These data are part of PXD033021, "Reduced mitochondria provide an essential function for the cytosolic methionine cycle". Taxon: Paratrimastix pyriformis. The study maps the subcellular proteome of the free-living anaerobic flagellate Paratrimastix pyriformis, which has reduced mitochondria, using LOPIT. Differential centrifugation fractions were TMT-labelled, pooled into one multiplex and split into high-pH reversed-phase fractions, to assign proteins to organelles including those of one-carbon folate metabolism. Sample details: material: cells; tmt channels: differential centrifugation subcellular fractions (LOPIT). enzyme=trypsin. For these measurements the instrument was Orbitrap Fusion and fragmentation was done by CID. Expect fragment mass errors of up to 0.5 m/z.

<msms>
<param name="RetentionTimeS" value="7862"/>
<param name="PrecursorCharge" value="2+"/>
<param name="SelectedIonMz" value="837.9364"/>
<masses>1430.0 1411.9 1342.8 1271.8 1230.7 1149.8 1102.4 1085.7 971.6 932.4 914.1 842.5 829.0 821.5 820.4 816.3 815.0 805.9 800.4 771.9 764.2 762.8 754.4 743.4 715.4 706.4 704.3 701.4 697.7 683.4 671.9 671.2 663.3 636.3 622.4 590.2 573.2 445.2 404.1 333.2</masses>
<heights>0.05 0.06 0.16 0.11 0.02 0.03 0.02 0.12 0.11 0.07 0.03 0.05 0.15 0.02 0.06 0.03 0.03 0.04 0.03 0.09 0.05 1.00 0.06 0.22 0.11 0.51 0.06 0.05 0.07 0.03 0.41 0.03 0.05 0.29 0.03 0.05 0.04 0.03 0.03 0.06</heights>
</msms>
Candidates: {"(tmt)-SGAQGLVENWASLN": "very high, 99%"}
Chemical formula: C70[13C]4H116N19[15N]O24
Precursor error: +0.4 ppm
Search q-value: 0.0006
Organism: Paratrimastix pyriformis
Precursor neutral mass: 1673.858 Da
Peptide ends: one end was not made by the enzyme
Identified fragments: 333.2 [y3]; 404.1 [y4]; 445.2 [b3]; 590.2 [y5]; 704.3 [y6]; 715.4 [a6]; 743.4 [b6]; 816.3 [y7-NH3]; 829.0 [p-H2O 2+]; 842.5 [b7]; 932.4 [y8]; 971.6 [b8]; 1085.7 [b9]; 1230.7 [y11]; 1271.8 [b10]; 1342.8 [b11]; 1411.9 [b12-H2O]; 1430.0 [b12]